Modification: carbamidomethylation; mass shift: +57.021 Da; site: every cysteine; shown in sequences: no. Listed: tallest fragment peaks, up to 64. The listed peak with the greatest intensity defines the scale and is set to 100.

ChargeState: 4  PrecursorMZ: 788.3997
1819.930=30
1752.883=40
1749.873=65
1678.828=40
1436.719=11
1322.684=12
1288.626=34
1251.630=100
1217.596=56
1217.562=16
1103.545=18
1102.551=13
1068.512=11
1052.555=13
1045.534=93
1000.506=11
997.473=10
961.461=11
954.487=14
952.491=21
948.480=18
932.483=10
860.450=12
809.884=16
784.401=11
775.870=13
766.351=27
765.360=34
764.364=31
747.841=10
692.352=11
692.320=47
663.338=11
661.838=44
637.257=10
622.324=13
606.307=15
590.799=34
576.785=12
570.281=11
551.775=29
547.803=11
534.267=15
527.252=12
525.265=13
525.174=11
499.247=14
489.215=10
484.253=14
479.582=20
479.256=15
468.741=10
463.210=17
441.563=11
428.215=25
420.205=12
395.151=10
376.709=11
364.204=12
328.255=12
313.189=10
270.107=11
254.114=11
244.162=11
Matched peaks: 1251.630 is b(12), 1045.534 is y(10), 1749.873 is b(17), 1217.596 is y(12), 661.838 is b(13)++, 1678.828 is b(16), 1288.626 is y(13), 590.799 is b(11)++, 764.364 is y(7), 551.775 is y(11)++, 428.215 is int. QAEV, 952.491 is b(9), 948.480 is y(9), 463.210 is y(4), 1102.551 is y(11), 1322.684 is b(13), 692.352 is y(14)-H2O++, 270.107 is int. DGP, 376.709 is b(7)++, 1436.719 is b(29)-NH3++, 313.189 is int. QAI
Candidate peptides:
1. IAGRPEQAEVEAAIDQAIADGPALAMVNSDK (90%)
Formula: C133H220N38O48S
Monoisotopic mass: 3149.5663 Da
Matched intensity: 51%
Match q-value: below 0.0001
Protein match: Isocitrate dehydrogenase [NADP] (Fjoh_2181, A5FHV4)
Residues: 305-335
Residues the ladder does not order: I1-Q7, A8-E9, V10-E11, I14-Q16, A23-L24, A25-V27, N28-K31

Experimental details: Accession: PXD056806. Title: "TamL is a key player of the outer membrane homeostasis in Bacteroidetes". Species of origin: Flavobacterium johnsoniae. Experimental condition: medium: CYE medium. Protease used: trypsin. For these measurements the instrument was timsTOF Pro.